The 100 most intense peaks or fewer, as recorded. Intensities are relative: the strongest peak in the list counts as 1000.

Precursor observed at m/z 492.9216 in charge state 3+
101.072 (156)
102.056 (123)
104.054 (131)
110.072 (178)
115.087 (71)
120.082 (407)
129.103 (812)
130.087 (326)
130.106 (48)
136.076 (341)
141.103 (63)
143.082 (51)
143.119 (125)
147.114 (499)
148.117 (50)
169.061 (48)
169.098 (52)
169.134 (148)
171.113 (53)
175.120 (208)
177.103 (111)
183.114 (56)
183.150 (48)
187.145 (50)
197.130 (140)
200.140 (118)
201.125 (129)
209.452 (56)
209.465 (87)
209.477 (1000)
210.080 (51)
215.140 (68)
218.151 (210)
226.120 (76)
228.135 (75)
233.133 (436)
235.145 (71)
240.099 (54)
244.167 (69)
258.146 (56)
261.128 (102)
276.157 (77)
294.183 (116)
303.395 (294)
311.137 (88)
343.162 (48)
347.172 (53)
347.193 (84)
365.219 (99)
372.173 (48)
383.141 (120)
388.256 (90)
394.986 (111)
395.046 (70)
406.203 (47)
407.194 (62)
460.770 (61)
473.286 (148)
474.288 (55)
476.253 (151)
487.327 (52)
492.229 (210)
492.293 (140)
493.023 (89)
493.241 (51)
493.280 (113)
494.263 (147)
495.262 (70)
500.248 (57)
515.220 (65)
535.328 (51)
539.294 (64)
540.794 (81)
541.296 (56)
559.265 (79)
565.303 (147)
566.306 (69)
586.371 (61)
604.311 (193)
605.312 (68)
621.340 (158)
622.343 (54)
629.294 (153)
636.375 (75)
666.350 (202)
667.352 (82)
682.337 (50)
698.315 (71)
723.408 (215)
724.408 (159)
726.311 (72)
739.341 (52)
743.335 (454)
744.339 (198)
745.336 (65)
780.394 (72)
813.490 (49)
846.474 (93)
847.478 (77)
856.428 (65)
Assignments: 147.114 [y1+]; 294.183 [y2+]; 365.219 [y3+]; 183.114 [y3++]; 621.340 [y5+]; 682.337 [y11++]; 500.248 [b4+]; 629.294 [b5+]; 743.335 [b6+]; 372.173 [b6++]; 856.428 [b7+]; 129.103 [y1-H2O+]; 130.087 [y1-NH3+]; 476.253 [y4-NH3+]; 604.311 [y5-NH3+]; 726.311 [b6-NH3+]; 201.125 [a2+]; 347.172 [int(QAF)]; 515.220 [int(RDEN)]; 101.072 [immonium Q]; 102.056 [immonium E]; 120.082 [immonium F]; 130.106 [y1-H2O+ iso1]; 148.117 [y1+ iso1]; 605.312 [y5-NH3+ iso1]; 622.343 [y5+ iso1]; 744.339 [b6+ iso1]; 745.336 [b6+ iso2]
Possible identities:
* LDRDENIQQAFK | confident
Molecular formula: C63H101N19O22
Monoisotopic mass: 1475.7369 Da
Error: +4.1 ppm
Intensity explained: 36%
Backbone bonds with an ion: 8 of 11
Organism: Drosophila melanogaster
Residues whose order the peaks leave open: D2-D4

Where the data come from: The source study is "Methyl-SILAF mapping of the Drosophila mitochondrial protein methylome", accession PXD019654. Origin (species): Drosophila melanogaster. The protein sample was treated with trypsin for digestion. The method of fragmentation was HCD.